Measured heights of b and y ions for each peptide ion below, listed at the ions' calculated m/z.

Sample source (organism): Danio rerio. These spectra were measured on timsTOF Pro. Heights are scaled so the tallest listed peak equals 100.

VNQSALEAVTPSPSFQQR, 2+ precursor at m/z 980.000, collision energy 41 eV
342.177|53 (b3+)
429.209|12 (b4+)
500.246|45 (b5+)
613.330|100 (b6+)
742.373|75 (b7+)
762.389|45 (y6+)
813.410|42 (b8+)
912.479|89 (b9+)
946.474|33 (y8+)
1013.526|28 (b10+)
1047.522|58 (y9+)
1146.590|26 (y10+)

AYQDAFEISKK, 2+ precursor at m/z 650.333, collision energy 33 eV
235.108|27 (b2+)
275.208|21 (y2+)
362.240|89 (y3+)
363.166|21 (b3+)
475.324|61 (y4+)
478.193|36 (b4+)
549.230|22 (b5+)
604.366|80 (y5+)
696.299|15 (b6+)
751.435|53 (y6+)
822.472|61 (y7+)
825.341|16 (b7+)
937.499|100 (y8+)
938.425|10 (b8+)
1025.457|3 (b9+)
1065.557|55 (y9+)
1228.621|3 (y10+)

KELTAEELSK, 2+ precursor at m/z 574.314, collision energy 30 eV
234.145|14 (y2+)
347.229|99 (y3+)
371.229|13 (b3+)
472.277|61 (b4+)
476.271|42 (y4+)
543.314|46 (b5+)
605.314|100 (y5+)
672.356|13 (b6+)
676.351|56 (y6+)
777.399|76 (y7+)
801.399|39 (b7+)
890.483|72 (y8+)
914.483|13 (b8+)
1001.515|42 (b9+)
1019.526|82 (y9+)

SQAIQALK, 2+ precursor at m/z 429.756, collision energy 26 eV
216.098|37 (b2+)
260.197|13 (y2+)
287.135|22 (b3+)
331.234|59 (y3+)
459.293|43 (y4+)
528.278|23 (b5+)
572.377|49 (y5+)
599.315|14 (b6+)
643.414|100 (y6+)
771.472|15 (y7+)

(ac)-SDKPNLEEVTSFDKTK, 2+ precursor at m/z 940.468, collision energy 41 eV
248.160|18 (y2+)
373.172|100 (b3+)
376.255|83 (y3+)
470.225|20 (b4+)
491.282|37 (y4+)
584.267|22 (b5+)
638.351|23 (y5+)
697.352|44 (b6+)
725.383|43 (y6+)
826.394|45 (b7+)
826.430|50 (y7+)
925.499|45 (y8+)
955.437|13 (b8+)
1054.505|28 (b9+)
1054.542|46 (y9+)
1155.553|20 (b10+)
1183.584|26 (y10+)
1242.585|25 (b11+)
1296.668|28 (y11+)
1410.711|14 (y12+)
1504.680|5 (b13+)
1507.764|38 (y13+)

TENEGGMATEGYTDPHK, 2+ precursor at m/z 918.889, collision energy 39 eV
231.098|32 (b2+)
284.172|43 (y2+)
345.140|59 (b3+)
381.224|100 (y3+)
474.183|68 (b4+)
496.251|33 (y4+)
531.205|35 (b5+)
588.226|19 (b6+)
597.299|28 (y5+)
719.266|8 (b7+)
760.362|44 (y6+)
790.304|37 (b8+)
817.384|31 (y7+)
891.351|22 (b9+)
946.427|53 (y8+)
1020.394|12 (b10+)
1047.474|20 (y9+)
1077.415|34 (b11+)
1118.511|28 (y10+)
1240.479|17 (b12+)
1249.552|9 (y11+)
1363.595|8 (y13+)

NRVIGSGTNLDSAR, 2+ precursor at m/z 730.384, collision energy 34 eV
246.156|36 (y2+)
271.151|57 (b2+)
333.188|68 (y3+)
370.220|24 (b3+)
448.215|13 (y4+)
483.304|63 (b4+)
561.299|15 (y5+)
627.357|9 (b6+)
684.379|57 (b7+)
776.390|23 (y7+)
785.426|9 (b8+)
833.411|86 (y8+)
899.469|48 (b9+)
920.443|100 (y9+)
977.465|38 (y10+)
1012.553|25 (b10+)
1090.549|28 (y11+)
1127.580|29 (b11+)
1189.617|27 (y12+)
1285.650|22 (b13+)

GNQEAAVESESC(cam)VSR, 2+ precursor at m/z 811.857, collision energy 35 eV
262.151|23 (y2+)
300.130|100 (b3+)
361.219|37 (y3+)
429.173|38 (b4+)
500.210|80 (b5+)
521.250|61 (y4+)
571.247|51 (b6+)
608.282|86 (y5+)
670.315|39 (b7+)
737.325|39 (y6+)
799.358|9 (b8+)
824.357|39 (y7+)
886.390|34 (b9+)
953.399|52 (y8+)
1052.468|21 (y9+)
1123.505|26 (y10+)
1194.542|53 (y11+)

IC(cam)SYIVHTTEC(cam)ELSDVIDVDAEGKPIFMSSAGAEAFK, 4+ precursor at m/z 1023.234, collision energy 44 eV
274.122|100 (b2+)
294.181|37 (y2+)
361.154|39 (b3+)
365.218|30 (y3+)
494.261|48 (y4+)
524.217|52 (b4+)
565.298|44 (y5+)
622.320|56 (y6+)
637.301|44 (b5+)
678.337|55 (y13++)
682.802|30 (b11++)
693.357|12 (y7+)
736.370|54 (b6+)
742.384|54 (y14++)
747.324|22 (b12++)
770.895|63 (y15++)
780.389|45 (y8+)
803.866|30 (b13++)
835.416|58 (y16++)
847.382|11 (b14++)
867.421|21 (y9+)
870.935|48 (y17++)
873.429|67 (b7+)
904.895|28 (b15++)
928.448|73 (y18++)
954.429|38 (b16++)
977.983|51 (y19++)
998.461|27 (y10+)
1035.496|35 (y20++)
1068.485|45 (b18++)
1075.524|29 (b9+)
1092.038|21 (y21++)
1118.019|11 (b19++)
1141.572|48 (y22++)
1145.530|47 (y11+)
1175.532|11 (b20++)
1199.086|58 (y23++)
1364.597|22 (b11+)
1416.657|27 (b25++)

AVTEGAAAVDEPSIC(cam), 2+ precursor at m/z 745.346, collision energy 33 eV
272.160|30 (b3+)
292.133|89 (y2+)
379.165|45 (y3+)
401.203|44 (b4+)
458.225|50 (b5+)
476.217|60 (y4+)
529.262|30 (b6+)
600.299|69 (b7+)
605.260|51 (y5+)
671.336|100 (b8+)
720.287|18 (y6+)
770.404|68 (b9+)
819.355|50 (y7+)
885.431|31 (b10+)
890.392|50 (y8+)
961.430|48 (y9+)
1014.474|23 (b11+)
1311.643|13 (b14+)

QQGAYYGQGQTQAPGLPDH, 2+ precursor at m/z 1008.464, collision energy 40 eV
271.104|10 (y2+)
314.146|53 (b3+)
368.156|100 (y3+)
385.183|20 (b4+)
481.241|48 (y4+)
538.262|10 (y5+)
548.246|30 (b5+)
635.315|72 (y6+)
706.352|74 (y7+)
711.310|35 (b6+)
768.331|24 (b7+)
834.410|10 (y8+)
935.458|24 (y9+)
953.411|30 (b9+)
1063.517|9 (y10+)
1120.538|29 (y11+)
1305.618|23 (y13+)
1648.771|30 (b16+)

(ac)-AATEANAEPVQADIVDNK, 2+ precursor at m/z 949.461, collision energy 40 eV
261.156|4 (y2+)
286.140|18 (b3+)
376.183|26 (y3+)
415.182|62 (b4+)
475.251|61 (y4+)
486.219|42 (b5+)
588.335|11 (y5+)
600.262|36 (b6+)
671.299|100 (b7+)
703.362|22 (y6+)
774.399|27 (y7+)
800.342|24 (b8+)
902.458|36 (y8+)
1001.526|4 (y9+)
1098.579|52 (y10+)
1195.559|10 (b12+)
1227.622|9 (y11+)
1298.659|5 (y12+)
1412.702|5 (y13+)
1423.670|17 (b14+)
1483.739|11 (y14+)
1612.781|5 (y15+)